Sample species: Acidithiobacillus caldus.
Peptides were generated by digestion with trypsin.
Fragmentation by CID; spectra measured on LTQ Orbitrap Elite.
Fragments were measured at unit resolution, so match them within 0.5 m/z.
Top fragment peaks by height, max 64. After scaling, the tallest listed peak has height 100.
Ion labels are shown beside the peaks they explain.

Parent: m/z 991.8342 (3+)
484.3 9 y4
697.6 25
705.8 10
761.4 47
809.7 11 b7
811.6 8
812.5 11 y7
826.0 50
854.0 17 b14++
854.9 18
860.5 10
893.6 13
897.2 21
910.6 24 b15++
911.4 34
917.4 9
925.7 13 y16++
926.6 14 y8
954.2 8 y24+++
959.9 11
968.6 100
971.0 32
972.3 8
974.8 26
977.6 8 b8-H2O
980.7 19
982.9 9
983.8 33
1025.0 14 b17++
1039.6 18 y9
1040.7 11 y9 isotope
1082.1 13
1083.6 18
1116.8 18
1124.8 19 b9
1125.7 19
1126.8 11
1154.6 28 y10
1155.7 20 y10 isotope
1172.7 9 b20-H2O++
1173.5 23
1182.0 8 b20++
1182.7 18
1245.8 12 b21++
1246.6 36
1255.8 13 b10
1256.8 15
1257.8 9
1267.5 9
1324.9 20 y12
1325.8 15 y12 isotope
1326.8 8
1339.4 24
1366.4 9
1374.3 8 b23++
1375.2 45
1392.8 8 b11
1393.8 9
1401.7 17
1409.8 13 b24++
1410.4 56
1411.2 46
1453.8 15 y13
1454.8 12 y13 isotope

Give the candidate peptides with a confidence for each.
LRELSPLWEMHQEGIDLNSIQWAAH
Assignment confidence: 0.99

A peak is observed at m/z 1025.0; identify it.
The peak at m/z 1025.0 is the ion b17++, which here means the first 17 residues (LRELSPLWEMHQEGIDL), charge 2+.